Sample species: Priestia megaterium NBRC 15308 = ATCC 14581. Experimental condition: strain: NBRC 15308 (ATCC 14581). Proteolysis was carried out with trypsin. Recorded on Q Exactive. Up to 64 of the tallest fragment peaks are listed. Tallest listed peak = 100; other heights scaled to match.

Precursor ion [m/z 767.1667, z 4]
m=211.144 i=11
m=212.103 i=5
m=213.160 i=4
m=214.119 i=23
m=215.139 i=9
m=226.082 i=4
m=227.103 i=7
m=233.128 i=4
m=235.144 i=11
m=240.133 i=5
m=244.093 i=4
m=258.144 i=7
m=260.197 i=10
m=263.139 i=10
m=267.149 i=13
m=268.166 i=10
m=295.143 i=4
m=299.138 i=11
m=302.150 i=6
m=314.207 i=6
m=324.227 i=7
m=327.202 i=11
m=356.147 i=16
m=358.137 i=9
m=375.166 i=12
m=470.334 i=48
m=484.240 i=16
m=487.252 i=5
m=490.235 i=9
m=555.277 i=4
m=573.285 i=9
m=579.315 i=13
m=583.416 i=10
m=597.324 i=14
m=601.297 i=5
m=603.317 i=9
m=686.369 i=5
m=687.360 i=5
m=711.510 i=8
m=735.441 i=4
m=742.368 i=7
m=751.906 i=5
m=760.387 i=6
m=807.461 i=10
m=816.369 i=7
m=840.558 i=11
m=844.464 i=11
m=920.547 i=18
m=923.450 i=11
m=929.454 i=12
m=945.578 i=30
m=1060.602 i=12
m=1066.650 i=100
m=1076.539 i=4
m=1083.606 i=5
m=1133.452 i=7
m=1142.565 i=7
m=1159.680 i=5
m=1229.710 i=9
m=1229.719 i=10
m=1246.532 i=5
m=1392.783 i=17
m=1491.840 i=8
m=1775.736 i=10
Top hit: NVLSDKEINEFATLVYYPEEKLPLIK
ID confidence: 90%
Could also be: nothing close
Modified residues: none | Elemental formula: C143H225N31O43 | Calculated monoisotopic mass: 3064.6373 Da | Matched intensity: 45% | Cleavages seen: 12 of 25 | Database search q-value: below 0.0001 | Protein: Fructose-1,6-bisphosphatase class 3 (fbp, A0A0B6ATN9) | Measured neutral mass: 3064.638 Da
Identified fragments: b(2) = 214.119; y(2) = 260.197; int(TLV) = 314.207; int(LPL) = 324.227; b(3) = 327.202; int(PEE) = 356.147; y(4) = 470.334; int(PEEK) = 484.240; y(5) = 583.416; int(PEEKL) = 597.324; y(6) = 711.510; y(7) = 840.558; y(9) = 1066.650; b(10) = 1142.565; y(10) = 1229.710; y(11) = 1392.783; y(12) = 1491.840